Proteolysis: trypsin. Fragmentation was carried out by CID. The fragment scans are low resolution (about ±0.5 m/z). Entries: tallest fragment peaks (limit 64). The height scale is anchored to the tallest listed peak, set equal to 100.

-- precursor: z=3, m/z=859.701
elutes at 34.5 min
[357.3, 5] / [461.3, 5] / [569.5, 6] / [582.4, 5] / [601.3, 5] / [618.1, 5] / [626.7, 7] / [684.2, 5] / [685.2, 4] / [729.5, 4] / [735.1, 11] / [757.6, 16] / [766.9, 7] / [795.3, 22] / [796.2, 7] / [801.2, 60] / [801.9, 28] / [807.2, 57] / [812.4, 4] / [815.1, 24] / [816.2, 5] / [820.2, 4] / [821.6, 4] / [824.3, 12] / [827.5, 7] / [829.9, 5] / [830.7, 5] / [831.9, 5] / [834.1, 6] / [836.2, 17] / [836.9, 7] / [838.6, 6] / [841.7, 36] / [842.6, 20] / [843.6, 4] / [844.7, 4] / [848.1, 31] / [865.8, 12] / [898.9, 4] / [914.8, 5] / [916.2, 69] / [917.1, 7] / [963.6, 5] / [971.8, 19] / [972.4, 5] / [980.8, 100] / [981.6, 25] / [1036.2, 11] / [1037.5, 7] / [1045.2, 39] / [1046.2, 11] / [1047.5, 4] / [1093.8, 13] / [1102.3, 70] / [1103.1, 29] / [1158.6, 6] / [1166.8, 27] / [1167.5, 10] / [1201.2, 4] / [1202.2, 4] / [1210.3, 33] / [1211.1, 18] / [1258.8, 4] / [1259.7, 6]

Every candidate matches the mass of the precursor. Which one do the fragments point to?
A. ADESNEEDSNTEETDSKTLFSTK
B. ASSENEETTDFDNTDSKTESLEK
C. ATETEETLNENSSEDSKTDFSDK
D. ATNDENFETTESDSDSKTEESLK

Select B (ASSENEETTDFDNTDSKTESLEK).

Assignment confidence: 0.99
Annotated peaks: y17²⁺ = 980.8; y19²⁺ = 1102.3; y16²⁺ = 916.2; y21³⁺ = 807.2; y18²⁺ = 1045.2; y21²⁺ = 1210.3; b8 = 848.1; y20²⁺ = 1166.8; y14²⁺ = 815.1; y17-NH3²⁺ or y17-H2O²⁺ = 971.8; y22³⁺ = 836.2; y13²⁺ = 757.6; y15²⁺ = 865.8; y19³⁺ = 735.1; y9 = 1036.2; y7 = 834.1; b6 = 618.1